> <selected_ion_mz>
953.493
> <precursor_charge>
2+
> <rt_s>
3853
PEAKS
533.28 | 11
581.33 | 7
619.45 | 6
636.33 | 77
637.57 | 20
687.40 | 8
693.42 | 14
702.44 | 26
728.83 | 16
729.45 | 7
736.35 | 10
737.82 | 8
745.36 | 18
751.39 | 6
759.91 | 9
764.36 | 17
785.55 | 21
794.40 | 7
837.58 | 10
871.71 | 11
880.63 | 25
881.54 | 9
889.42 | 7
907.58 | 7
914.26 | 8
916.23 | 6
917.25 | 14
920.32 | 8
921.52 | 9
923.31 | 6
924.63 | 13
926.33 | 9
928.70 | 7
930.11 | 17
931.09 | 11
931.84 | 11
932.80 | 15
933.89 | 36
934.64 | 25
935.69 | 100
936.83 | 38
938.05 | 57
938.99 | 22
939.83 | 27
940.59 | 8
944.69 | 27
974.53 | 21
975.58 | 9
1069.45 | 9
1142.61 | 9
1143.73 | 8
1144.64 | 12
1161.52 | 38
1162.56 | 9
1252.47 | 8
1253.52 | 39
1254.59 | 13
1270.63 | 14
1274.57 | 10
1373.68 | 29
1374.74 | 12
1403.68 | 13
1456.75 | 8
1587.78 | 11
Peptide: RHLNDQPNADIVTIGDK
Chance of being right: 0.99
Mods: none
Elemental formula: C80H132N26O28
Theoretical neutral mass: 1904.9704 Da
Share of listed intensity explained: 34%
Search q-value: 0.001
Protein: ATP synthase subunit gamma, mitochondrial (ATP3, P38077)
Protein's organism: Saccharomyces cerevisiae
Precursor neutral mass: 1904.971 Da
Peak labels:
ion	m/z
b_5	636.33
b_10	1161.52
b_12	1373.68
precursor-H2O^2+	944.69
b_16^2+	880.63
y_7	745.36
b_6	764.36
y_12	1270.63
y_13^2+	693.42
b_12 M+1	1374.74
b_14	1587.78
y_5	533.28
b_11	1274.57
a_6	736.35
b_10 M+1	1162.56
y_11	1142.61
b_12^2+	687.40
b_13-H2O	1456.75
b_13^2+	737.82
b_14^2+	794.40
b_10^2+	581.33
b_5-NH3	619.45

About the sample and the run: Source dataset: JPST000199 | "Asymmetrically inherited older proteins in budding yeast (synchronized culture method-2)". Sample organism: Saccharomyces cerevisiae. Recorded for this sample: run type: fraction series; material: daughter cells; time: one synchronized cell cycle from virgin G1 cells; fraction: 8. The proteins were cleaved with trypsin. The instrument was LTQ Orbitrap. Expect fragment mass errors of up to 0.5 m/z.